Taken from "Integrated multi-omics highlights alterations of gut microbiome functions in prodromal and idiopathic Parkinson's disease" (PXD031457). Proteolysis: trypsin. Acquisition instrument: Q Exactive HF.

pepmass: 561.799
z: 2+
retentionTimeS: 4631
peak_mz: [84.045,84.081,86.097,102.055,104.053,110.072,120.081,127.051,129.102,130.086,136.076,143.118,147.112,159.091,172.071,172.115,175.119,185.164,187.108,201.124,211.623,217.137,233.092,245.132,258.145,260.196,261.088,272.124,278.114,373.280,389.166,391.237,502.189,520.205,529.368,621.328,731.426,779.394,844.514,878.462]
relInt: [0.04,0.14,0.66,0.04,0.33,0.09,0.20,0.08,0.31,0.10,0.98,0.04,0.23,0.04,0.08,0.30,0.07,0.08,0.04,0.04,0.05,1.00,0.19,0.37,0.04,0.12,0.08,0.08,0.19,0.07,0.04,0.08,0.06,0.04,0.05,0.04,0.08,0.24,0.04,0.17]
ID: MLVSATEMLK [99%]
Modifications: none; Formula: C48H87N11O15S2; Intensity explained: 59%; Cleavages seen: 6 of 9; Observed mass: 1121.583 Da; Stretches of unproven order: M1-L2, S4-A5, T6-E7
Interpreted peaks:
ion	m/z
a2	217.137
Imm-L/I	86.097
b2	245.132
Imm-M	104.053
y1-H2O	129.102
y7	779.394
y1	147.112
y8	878.462
Imm-K-NH3	84.081
y2	260.196
y1-NH3	130.086
int(EM)	261.088
y3	391.237
Imm-E-H2O	84.045
y5	621.328
int(VS)	187.108
int(SATE)	389.166
Imm-E	102.055
int(VSA)	258.145